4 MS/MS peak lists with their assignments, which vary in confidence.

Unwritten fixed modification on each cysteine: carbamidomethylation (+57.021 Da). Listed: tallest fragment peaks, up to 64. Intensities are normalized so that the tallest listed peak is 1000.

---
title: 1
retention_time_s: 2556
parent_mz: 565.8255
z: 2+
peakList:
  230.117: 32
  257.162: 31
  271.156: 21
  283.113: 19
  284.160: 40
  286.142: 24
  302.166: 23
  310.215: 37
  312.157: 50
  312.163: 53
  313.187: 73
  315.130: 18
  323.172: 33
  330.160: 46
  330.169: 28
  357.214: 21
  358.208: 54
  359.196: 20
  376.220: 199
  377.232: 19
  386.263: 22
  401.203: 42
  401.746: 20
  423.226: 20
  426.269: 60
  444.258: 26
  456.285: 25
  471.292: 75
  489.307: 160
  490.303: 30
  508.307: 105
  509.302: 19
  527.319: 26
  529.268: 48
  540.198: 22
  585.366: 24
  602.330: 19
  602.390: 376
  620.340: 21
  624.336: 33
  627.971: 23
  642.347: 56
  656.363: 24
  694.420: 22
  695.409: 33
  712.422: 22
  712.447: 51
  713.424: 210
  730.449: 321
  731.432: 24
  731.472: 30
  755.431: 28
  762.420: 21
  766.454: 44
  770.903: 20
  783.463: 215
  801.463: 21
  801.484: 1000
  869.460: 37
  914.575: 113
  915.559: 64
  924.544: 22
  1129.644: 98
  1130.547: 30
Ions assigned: 257.162 = y2-H2O | 302.166 = a3 | 312.157 = b3-H2O | 313.187 = IAQ internal | 330.169 = b3 | 357.214 = y6-NH3++ | 358.208 = y3-H2O | 359.196 = y3-NH3 | 376.220 = y3 | 401.203 = b4 | 426.269 = IAQI internal | 456.285 = QILT internal | 471.292 = y4-H2O | 489.307 = y4 | 508.307 = y9++ | 529.268 = b5 | 585.366 = y5-NH3 | 602.390 = y5 | 624.336 = b6-H2O | 642.347 = b6 | 712.447 = y6-H2O | 713.424 = y6-NH3 | 730.449 = y6 | 755.431 = b7 | 783.463 = y7-H2O | 801.484 = y7 | 914.575 = y8
Call: N[Deamidated]TIAQILTQK - 99%
Stretches of unproven order: T8-K10

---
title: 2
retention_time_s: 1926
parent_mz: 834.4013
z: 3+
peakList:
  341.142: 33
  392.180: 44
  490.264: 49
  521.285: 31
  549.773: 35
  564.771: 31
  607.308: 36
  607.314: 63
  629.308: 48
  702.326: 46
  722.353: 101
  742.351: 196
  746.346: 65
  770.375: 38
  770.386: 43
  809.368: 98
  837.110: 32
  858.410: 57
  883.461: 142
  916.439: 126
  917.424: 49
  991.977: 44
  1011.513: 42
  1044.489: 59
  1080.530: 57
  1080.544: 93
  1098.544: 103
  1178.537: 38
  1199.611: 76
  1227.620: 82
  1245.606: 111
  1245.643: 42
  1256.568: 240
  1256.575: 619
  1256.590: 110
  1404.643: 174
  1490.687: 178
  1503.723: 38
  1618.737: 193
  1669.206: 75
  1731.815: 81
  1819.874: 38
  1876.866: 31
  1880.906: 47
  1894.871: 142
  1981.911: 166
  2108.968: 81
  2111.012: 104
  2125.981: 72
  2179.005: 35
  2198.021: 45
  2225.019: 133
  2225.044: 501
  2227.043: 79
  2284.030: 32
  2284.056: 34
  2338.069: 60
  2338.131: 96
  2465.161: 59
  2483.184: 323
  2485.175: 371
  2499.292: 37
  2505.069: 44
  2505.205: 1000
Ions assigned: 392.180 = b3 | 490.264 = y5 | 549.773 = b9++ | 607.308 = b5 | 702.326 = y13++ | 722.353 = y7 | 742.351 = y20+++ | 770.375 = b6 | 883.461 = b7 | 916.439 = y9 | 1011.513 = b8 | 1044.489 = y10 | 1080.530 = b9-H2O | 1098.544 = b9 | 1227.620 = b10-H2O | 1245.606 = b10 | 1256.568 = y12 | 1490.687 = y14 | 1618.737 = y15 | 1731.815 = y16 | 1876.866 = y17-H2O | 1880.906 = b16 | 1894.871 = y17 | 1981.911 = y18 | 2108.968 = b18-NH3 | 2125.981 = b18 | 2179.005 = b19-H2O | 2225.019 = y20 | 2284.030 = b20 | 2338.069 = b21-NH3 | 2338.131 = y21
Call: YIDKSYIQSFPN[Deamidated]QGHTMNASAK - 90%; YIDKSYIQSFPNQ[Deamidated]GHTMNASAK - 5%
Same sequence; the site is what is uncertain.
Stretches of unproven order: P11-N12, G14-H15, A19-S20, A21-K22

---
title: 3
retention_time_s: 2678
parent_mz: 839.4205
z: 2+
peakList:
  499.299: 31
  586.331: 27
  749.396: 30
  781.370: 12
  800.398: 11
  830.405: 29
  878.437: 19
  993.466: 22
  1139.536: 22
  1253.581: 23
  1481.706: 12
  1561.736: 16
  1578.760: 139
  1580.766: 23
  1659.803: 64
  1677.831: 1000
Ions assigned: 499.299 = y4 | 586.331 = y5 | 749.396 = y6 | 781.370 = y13-NH3++ | 800.398 = b7 | 830.405 = parent-H2O++ | 878.437 = y7 | 1139.536 = y9 | 1253.581 = y10 | 1481.706 = y12 | 1561.736 = y13-NH3 | 1578.760 = y13 | 1677.831 = parent
Call: VPN[Deamidated]LNFNEYSPINR - 55%; VPNLNFN[Deamidated]EYSPINR - 35%; VPNLN[Deamidated]FNEYSPINR - 5%
Same sequence; the site is what is uncertain.

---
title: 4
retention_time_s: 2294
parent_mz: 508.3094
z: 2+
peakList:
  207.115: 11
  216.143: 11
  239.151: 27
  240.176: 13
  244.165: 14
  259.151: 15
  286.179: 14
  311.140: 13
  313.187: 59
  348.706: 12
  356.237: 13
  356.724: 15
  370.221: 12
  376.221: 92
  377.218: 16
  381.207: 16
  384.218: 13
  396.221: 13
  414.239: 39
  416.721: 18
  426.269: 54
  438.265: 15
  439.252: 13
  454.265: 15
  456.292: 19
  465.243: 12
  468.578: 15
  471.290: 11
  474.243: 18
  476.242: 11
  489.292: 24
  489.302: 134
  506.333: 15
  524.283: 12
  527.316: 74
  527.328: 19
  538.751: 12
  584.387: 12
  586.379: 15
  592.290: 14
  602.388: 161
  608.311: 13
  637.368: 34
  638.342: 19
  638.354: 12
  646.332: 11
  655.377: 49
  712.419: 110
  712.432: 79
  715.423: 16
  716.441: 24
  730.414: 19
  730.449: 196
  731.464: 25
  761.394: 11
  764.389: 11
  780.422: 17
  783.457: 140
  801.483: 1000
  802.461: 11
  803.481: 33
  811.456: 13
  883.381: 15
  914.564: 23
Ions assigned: 286.179 = b3 | 313.187 = IAQ internal | 356.724 = y6-H2O++ | 376.221 = y3 | 396.221 = b4-H2O | 414.239 = b4 | 426.269 = IAQI internal | 471.290 = y4-H2O | 489.302 = y4 | 527.316 = b5 | 584.387 = y5-H2O | 602.388 = y5 | 712.432 = y6-H2O | 730.449 = y6 | 783.457 = y7-H2O | 801.483 = y7 | 914.564 = y8
Call: TIAQILTQK - 99%
Stretches of unproven order: T7-K9

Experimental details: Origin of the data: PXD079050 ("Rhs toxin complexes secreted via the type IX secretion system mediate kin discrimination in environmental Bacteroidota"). The material is from Chryseobacterium nematophagum. Digest: trypsin. The spectra were recorded on timsTOF HT.